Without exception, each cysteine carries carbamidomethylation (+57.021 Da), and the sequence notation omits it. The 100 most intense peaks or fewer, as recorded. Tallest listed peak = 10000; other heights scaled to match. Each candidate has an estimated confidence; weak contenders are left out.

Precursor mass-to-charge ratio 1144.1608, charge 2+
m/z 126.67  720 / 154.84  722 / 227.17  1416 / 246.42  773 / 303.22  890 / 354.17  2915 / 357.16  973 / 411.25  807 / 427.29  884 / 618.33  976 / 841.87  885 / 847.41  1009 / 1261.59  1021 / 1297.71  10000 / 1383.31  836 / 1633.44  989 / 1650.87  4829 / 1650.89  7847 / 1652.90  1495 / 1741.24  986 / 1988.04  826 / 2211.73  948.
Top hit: LILSPLPGAQPQQEPLALVFR
Match confidence: low, 60%
Ion assignments: 1297.71 [y(11)], 1650.89 [y(15)], 227.17 [b(2)], 427.29 [b(4)], 354.17 [QPQ internal]

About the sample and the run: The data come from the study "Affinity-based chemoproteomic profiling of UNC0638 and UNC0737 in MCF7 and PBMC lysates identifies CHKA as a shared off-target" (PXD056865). The specimen is from Homo sapiens. Experimental condition: strain: peripheral blood mononuclear cells; material: whole cell lysate; extract: affinity pull-down on immobilised UNC0965 (biotinylated UNC0638). Protein cleavage by trypsin. Acquired on Q Exactive. Processing: isotope clusters collapsed and converted to charge 1; other peaks left as measured.